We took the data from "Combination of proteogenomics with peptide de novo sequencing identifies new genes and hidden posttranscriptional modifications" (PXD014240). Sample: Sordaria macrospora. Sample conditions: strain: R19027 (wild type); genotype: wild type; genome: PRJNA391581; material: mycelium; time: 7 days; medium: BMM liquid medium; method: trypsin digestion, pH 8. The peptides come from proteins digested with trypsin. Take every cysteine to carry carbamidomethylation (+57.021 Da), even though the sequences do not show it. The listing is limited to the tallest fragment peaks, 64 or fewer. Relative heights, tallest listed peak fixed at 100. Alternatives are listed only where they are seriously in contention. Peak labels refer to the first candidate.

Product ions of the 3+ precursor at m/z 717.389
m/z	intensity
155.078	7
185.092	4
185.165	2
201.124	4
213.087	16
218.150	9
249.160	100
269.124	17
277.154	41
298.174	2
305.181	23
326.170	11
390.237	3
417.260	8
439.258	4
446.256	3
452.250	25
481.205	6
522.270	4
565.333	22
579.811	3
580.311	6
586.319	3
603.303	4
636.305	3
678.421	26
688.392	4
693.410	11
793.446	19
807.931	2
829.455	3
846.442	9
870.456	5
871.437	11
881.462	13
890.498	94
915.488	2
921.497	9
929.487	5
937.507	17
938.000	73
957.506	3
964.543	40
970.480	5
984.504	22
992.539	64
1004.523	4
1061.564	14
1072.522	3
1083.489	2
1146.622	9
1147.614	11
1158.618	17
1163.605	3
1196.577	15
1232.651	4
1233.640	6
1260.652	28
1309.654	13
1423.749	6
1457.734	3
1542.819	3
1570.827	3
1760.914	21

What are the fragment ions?
218.150  y2 +AK
305.181  y3 +S
452.250  y4 +F
565.333  y5 +L
678.421  y6 +I
793.446  y7 +D
890.498  y8 +P
1061.564  y10 +GN
1158.618  y11 +P
579.811  y11++
1457.734  y14 +PMA
1760.914  y16 +FR
937.507  y17++ +L
277.154  b2 +YL
390.237  b3 +L
693.410  b5 +FR
921.497  b7 +PM
992.539  b8 +A
1146.622  b10 +PG
1260.652  b11 +N
201.124  y2-NH3
249.160  a2
964.543  a8
185.092  int PD-CO
213.087  int PD
269.124  int PGN
326.170  int PDI
417.260  int LFR
439.258  int PDIL
481.205  int PGNPD
586.319  int PDILF

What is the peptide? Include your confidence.
YLLFRPMAPGNPDILFSAK (99%)

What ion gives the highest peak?
The signal at m/z 249.160 is annotated a2: the first 2 residues (YL), charge 1+, minus CO.